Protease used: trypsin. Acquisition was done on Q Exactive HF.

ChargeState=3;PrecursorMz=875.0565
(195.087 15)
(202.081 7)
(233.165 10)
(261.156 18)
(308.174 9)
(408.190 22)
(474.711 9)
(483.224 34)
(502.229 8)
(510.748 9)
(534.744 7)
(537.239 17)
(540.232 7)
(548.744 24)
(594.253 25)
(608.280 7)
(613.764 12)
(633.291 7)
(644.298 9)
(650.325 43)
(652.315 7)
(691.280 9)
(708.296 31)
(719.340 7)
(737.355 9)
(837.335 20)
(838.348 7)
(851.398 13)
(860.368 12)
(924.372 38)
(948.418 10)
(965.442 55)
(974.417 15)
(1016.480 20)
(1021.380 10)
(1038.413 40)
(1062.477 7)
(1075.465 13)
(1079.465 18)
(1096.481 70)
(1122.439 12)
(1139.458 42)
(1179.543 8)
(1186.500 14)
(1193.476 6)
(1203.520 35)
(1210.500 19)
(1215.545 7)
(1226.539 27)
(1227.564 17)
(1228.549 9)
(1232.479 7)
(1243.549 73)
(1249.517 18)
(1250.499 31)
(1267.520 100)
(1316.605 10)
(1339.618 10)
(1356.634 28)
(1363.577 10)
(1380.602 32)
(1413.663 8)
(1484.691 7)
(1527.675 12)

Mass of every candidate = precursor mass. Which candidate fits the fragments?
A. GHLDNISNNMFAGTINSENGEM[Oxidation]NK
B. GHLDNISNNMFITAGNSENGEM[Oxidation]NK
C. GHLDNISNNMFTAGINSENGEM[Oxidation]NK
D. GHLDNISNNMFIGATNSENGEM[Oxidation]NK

Choice D, GHLDNISNNMFIGATNSENGEM[Oxidation]NK.

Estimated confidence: 99%
Peak assignments: [(1267.520, "y12"), (1243.549, "b11"), (1096.481, "b10"), (965.442, "b9"), (650.325, "b6"), (1139.458, "y10"), (1038.413, "y9"), (924.372, "y8"), (1203.520, "y12-64"), (483.224, "b9^2"), (1380.602, "y13"), (1250.499, "y12-17"), (708.296, "y6"), (1356.634, "b12"), (594.253, "y5"), (548.744, "b10^2"), (408.190, "y3"), (837.335, "y7"), (1210.500, "y11"), (1249.517, "y12-18"), (261.156, "y2"), (537.239, "b5"), (974.417, "y9-64"), (195.087, "b2"), (1075.465, "y10-64"), (851.398, "b8"), (1527.675, "y14"), (613.764, "b11-17^2"), (1122.439, "y10-17"), (860.368, "y8-64"), (1363.577, "y13-17"), (1021.380, "y9-17"), (1316.605, "y13-64"), (1339.618, "b12-17"), (948.418, "b9-17"), (737.355, "b7"), (474.711, "b9-17^2"), (308.174, "b3"), (644.298, "y6-64"), (1413.663, "b13"), (202.081, "int SN"), (540.232, "b10-17^2"), (1484.691, "b14"), (719.340, "b7-18"), (1193.476, "y11-17")]